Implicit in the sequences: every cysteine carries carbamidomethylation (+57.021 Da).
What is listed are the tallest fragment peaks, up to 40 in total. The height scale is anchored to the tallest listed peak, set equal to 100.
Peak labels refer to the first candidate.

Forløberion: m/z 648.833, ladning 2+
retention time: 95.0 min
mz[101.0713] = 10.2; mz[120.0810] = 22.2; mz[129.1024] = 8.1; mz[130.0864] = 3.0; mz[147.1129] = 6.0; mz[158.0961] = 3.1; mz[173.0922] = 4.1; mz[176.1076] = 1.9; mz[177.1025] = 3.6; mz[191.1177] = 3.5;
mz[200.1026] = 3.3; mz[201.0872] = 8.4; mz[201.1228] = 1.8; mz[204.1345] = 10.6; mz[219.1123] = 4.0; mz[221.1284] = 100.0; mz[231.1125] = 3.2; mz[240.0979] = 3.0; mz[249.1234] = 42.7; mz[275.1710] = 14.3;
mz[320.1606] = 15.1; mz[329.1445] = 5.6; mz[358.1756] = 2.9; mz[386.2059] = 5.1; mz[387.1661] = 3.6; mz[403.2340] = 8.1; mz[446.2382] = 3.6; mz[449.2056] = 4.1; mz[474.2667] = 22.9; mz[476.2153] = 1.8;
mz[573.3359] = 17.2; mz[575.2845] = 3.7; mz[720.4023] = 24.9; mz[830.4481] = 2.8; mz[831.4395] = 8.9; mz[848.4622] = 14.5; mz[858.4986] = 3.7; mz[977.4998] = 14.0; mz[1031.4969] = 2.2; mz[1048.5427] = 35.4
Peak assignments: 101.0713 (imm Q), 120.0810 (imm F), 129.1024 (y(1)-18), 130.0864 (y(1)-17), 147.1129 (y(1)), 173.0922 (int(AE-28)), 191.1177 (int(FA-28)), 200.1026 (int(AQ)), 201.0872 (int(AE)), 204.1345 (y(2)), 219.1123 (int(FA)), 221.1284 (a(2)), 231.1125 (b(2)-18), 249.1234 (b(2)), 275.1710 (y(3)), 320.1606 (b(3)), 329.1445 (int(AEQ)), 386.2059 (y(4)-17), 403.2340 (y(4)), 446.2382 (int(QFVA)), 449.2056 (b(4)), 474.2667 (y(5)), 476.2153 (int(FAEQ)), 573.3359 (y(6)), 720.4023 (y(7)), 831.4395 (y(8)-17), 848.4622 (y(8)), 977.4998 (y(9)), 1048.5427 (y(10))
Proposed peptides:
* TFAEQFVAQAGK [high]
PTMs: none; Elemental formula: C59H89N15O18; Calculated monoisotopic mass: 1295.6510 Da; Matched intensity: 93%; Bond coverage: 10 of 11; Protein match: 11-beta-hydroxysteroid dehydrogenase 1 (HSD11B1, P28845); Precursor neutral mass: 1295.651 Da

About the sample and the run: Organism of origin: Homo sapiens. Conditions of this sample: method: Q Exactive, LC-MS/MS. Frag. method: HCD.